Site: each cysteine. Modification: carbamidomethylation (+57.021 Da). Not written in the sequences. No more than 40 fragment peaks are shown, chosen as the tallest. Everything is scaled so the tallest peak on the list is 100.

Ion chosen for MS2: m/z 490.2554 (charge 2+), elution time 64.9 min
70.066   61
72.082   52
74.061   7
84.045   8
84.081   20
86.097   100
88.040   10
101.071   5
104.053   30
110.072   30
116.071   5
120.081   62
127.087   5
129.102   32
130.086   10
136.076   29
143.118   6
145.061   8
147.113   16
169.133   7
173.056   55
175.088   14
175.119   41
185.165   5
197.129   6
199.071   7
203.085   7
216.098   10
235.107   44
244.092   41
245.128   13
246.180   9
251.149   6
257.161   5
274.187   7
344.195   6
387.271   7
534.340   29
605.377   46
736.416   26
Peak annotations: y1 = 175.119; y2 = 274.187; y3 = 387.271; y4 = 534.340; y5 = 605.377; y6 = 736.416; b2 = 173.056; b3 = 244.092; y2-NH3 = 257.161; a1 = 88.040; a2 = 145.061; a3 = 216.098; internal AM-CO = 175.088; internal AM = 203.085; Imm-V = 72.082; Imm-L/I = 86.097; Imm-M = 104.053; Imm-F = 120.081
Match: DGAMAFLVR
Conf.: firm
Close rivals: none found
Mods: none; Bond coverage: 7 of 8; Residues whose order the peaks leave open: D1-G2

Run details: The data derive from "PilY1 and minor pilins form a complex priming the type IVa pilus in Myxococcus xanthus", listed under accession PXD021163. The specimen is from Myxococcus xanthus DK 1622. Sample details: strain: DK1622 derivative. The protease here was trypsin. Spectra from Q Exactive.